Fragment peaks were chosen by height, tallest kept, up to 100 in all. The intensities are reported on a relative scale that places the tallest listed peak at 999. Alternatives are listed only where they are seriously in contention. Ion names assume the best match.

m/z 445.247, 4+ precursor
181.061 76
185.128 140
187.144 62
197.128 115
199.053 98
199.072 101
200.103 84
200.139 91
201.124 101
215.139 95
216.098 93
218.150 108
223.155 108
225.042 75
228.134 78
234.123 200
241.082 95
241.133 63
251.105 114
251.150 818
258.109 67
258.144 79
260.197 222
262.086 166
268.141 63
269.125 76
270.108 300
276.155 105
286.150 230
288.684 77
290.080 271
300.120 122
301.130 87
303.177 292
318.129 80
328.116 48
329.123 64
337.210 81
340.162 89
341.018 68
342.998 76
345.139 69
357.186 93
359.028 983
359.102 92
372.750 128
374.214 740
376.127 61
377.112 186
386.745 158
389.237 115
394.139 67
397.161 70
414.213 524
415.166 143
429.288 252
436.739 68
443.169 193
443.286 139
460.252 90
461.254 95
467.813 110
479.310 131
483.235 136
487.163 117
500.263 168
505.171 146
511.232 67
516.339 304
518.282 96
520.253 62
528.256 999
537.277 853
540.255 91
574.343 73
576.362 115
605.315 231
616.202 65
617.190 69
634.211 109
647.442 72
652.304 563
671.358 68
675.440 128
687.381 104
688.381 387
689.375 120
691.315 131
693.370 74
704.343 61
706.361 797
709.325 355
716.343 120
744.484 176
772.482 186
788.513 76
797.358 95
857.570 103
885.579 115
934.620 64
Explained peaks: y2 +IK (260.20), y8 (934.62), y8++ (467.81), y9++ +P (516.34), b2 +C(+57.02)E (290.08), b3 +S (377.11), b4 +Q (505.17), b5 +E (634.21), b3-H2O (359.10), b4-H2O (487.16), b5-H2O (616.20), b5-NH3 (617.19), b9-H2O++ (540.26), a2 (262.09)
Peptide: C(+57.02)ESQELPPRKPPVIK
Reliability: fairly high
Mods: carbamidomethylation on C1 | Calculated monoisotopic mass: 1776.9556 Da | Share of listed intensity explained: 12% | Cleavages seen: 7 of 14 | From protein: Flagellum targeting protein kharon1 (LMXM_36_5850, E9AU20) | Measured neutral mass: 1776.959 Da | Stretches of unproven order: C1-E2, P8-V13, I14-K15

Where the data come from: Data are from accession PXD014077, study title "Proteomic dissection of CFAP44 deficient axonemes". The sample material stems from Leishmania mexicana MHOM/GT/2001/U1103. The sample: strain: MHOM/GT/2001/U1103 Cas9 T7; material: flagellar skeletons (axonemes) of promastigotes; genotype: parental (Cas9 T7); extract: detergent- and salt-insoluble flagellar skeleton fraction. The digestion used trypsin. MS2 spectra: HCD, acquired on Q Exactive.